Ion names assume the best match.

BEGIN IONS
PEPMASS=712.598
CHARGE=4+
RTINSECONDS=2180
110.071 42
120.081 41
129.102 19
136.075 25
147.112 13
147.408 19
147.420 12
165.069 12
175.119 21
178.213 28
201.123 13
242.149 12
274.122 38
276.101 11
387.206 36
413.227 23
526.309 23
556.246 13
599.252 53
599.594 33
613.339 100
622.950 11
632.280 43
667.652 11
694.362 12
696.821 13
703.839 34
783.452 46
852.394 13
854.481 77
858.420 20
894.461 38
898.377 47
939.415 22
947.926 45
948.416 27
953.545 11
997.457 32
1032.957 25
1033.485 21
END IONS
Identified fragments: y1 at 175.119 | y3 at 413.227 | y4 at 526.309 | y5 at 613.339 | y7 at 783.452 | y8 at 854.481 | y9 at 953.545 | b2 at 276.101 | b14³⁺ at 556.246 | b15²⁺ at 898.377 | b15³⁺ at 599.252 | b16²⁺ at 947.926 | b16³⁺ at 632.280 | b17²⁺ at 997.457 | b18²⁺ at 1032.957 | b16-NH3²⁺ at 939.415 | internal IS at 201.123 | internal VAA at 242.149 | imm(H) at 110.071 | b15³⁺ M+1 at 599.594 | b16²⁺ M+1 at 948.416
Assignment: M[+15.9949]QESQETHISNHLDEVVAAVSITHR
Conf.: 0.90
Mods: oxidation on M1; Molecular formula: C118H191N37O43S; Monoisotopic mass: 2846.3617 Da; Share of listed intensity explained: 63%; Cleavages seen: 10 of 24; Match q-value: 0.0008; Precursor neutral mass: 2846.363 Da; Residues the ladder does not order: M1-Q2, E3-D14, A19-V20, T23-H24

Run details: Spectra were recorded on Orbitrap Fusion ETD using HCD fragmentation. No biological sample was used; the peptides were synthesised.